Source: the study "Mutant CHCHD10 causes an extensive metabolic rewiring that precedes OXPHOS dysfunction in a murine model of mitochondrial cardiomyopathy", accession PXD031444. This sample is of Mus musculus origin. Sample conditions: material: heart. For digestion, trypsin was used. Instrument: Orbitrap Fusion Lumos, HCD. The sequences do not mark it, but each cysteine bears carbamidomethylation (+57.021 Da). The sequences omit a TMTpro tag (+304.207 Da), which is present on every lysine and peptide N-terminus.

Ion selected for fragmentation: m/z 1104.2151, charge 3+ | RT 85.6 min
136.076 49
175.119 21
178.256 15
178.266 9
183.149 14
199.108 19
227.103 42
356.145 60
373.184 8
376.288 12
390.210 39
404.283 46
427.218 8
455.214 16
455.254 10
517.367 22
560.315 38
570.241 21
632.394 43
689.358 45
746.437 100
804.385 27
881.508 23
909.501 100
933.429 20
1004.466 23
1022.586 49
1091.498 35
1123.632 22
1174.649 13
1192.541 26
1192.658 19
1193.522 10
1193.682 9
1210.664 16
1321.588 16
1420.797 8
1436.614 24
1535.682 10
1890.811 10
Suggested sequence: VLDNYLTSPLPEEVDETSAEDEGISQR
Assignment confidence: 0.99
Modifications: only the fixed ones | Calculated mass: 3309.6061 Da | Precursor mass error: +5.2 ppm | Protein's organism: Mus musculus | Residues the ladder does not order: P9-L10, P11-E13, G23-I24, S25-Q26
Peak assignments:
  136.076 Y immonium
  175.119 y1
  199.108 internal-PE-CO
  227.103 internal-PE
  356.145 internal-PEE
  373.184 y3-NH3
  376.288 a1
  390.210 y3
  404.283 b1
  455.214 internal-PEEV
  517.367 b2
  560.315 y5
  570.241 internal-PEEVD
  632.394 b3
  689.358 y6
  746.437 b4
  804.385 y7
  881.508 a5
  909.501 b5
  933.429 y8
  1004.466 y9
  1022.586 b6
  1091.498 y10
  1123.632 b7
  1192.541 y11
  1192.658 b8-H2O
  1210.664 b8
  1321.588 y12
  1420.797 b10
  1436.614 y13
  1535.682 y14
  1890.811 y17